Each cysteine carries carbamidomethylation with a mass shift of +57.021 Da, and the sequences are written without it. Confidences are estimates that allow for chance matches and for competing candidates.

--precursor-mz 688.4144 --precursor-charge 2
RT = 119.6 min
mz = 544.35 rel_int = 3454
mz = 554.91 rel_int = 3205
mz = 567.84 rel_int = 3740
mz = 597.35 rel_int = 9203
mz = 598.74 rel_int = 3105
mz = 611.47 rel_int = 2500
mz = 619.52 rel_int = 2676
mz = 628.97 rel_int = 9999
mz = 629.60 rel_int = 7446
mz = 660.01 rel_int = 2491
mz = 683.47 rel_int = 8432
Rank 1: VQVRNRIYTVK (prob. 60%)
Measured neutral mass: 1374.814 Da
Matched peaks: 597.35 [b5]

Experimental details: The sample under study is from Mus musculus. Sample details: strain: GAN-KP gastric cancer cells; material: extracellular vesicles from conditioned medium. The enzyme used for digestion was trypsin. Acquisition was done on Q Exactive.